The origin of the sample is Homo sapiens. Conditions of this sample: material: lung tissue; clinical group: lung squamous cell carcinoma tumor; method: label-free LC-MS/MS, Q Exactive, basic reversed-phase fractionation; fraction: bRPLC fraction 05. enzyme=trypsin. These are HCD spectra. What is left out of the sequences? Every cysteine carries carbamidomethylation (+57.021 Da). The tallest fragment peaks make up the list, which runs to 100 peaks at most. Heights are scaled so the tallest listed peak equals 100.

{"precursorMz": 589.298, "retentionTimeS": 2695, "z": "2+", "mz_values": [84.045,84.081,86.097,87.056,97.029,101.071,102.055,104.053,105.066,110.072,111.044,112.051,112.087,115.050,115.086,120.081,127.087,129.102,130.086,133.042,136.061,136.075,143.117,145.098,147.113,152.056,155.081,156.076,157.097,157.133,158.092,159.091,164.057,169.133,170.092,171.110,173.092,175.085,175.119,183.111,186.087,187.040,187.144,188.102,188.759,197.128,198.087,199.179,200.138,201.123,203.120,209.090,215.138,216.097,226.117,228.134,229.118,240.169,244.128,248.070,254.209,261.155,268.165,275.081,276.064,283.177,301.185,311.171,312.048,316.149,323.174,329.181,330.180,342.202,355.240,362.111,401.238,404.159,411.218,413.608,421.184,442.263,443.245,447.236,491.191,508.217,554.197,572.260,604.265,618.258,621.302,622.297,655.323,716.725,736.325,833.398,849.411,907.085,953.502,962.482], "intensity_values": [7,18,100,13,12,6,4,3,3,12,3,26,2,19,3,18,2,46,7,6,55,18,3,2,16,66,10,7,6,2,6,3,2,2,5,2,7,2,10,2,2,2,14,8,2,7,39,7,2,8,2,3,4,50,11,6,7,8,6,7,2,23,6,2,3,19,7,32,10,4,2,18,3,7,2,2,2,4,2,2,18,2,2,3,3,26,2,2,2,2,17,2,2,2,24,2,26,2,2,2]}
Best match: (+43.01)-ATILDLSCNK, probability 99%
Modified residues: carbamylation on the N-terminus | Explained intensity: 58% | Bonds covered: 9 of 9 | Protein match: Leucine-rich repeat-containing protein 59 (LRRC59, Q96AG4) | Protein positions: 41-50 | Precursor neutral mass: 1176.581 Da
Fragment annotation: 86.097: imm(L/I); 216.097: b2; 129.102: y1-18; 198.087: b2-18; 311.171: b3-18; 508.217: y4; 849.411: y7; 736.325: y6; 261.155: y2; 115.050: b1; 329.181: b3; 84.081: imm(K-17); 421.184: y3; 621.302: y5; 147.113: y1; 187.144: internal TI-28; 87.056: a1; 188.102: a2; 201.123: internal LS; 248.070: internal SC; 130.086: y1-17; 229.118: internal LD; 301.185: a3; 197.128: internal TI-18; 342.202: internal ILD; 244.128: y2-17; 133.042: imm(C(cam)); 215.138: internal TI; 316.149: internal DLS; 404.159: y3-17; 491.191: y4-17; 442.263: b4; 362.111: internal SCN; 275.081: internal CN; 183.111: internal LS-18